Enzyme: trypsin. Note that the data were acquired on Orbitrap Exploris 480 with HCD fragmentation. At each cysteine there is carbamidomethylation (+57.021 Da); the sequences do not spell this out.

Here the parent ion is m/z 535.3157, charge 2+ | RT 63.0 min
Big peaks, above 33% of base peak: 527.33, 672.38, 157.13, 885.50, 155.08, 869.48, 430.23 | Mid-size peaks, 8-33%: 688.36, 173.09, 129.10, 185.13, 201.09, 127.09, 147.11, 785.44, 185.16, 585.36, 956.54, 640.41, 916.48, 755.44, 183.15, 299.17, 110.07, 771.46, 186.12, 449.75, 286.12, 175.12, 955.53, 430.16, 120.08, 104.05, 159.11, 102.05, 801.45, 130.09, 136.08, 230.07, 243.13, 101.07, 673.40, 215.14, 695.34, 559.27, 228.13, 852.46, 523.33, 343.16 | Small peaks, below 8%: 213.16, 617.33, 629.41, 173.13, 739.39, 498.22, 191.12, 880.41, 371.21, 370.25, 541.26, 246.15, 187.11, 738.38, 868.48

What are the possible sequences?
LANVSPVLEK
Conf.: very high
Alternative assignments: none

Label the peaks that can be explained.
147.11 y1; 585.36 y5; 771.46 y7; 885.50 y8; 956.54 y9; 185.13 b2; 299.17 b3; 129.10 y1-H2O; 130.09 y1-NH3; 868.48 y8-NH3; 157.13 a2; 102.05 E immonium

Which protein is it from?
Peptidase (RL0941, Q1MKR6, Rhizobium johnstonii), residues 42 to 51; number of other genes with the same peptide: 14.

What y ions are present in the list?
y1, y5, y7, y8 and y9.

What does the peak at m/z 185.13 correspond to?
The peak at m/z 185.13 is b2: the first 2 residues (LA), charge 1+.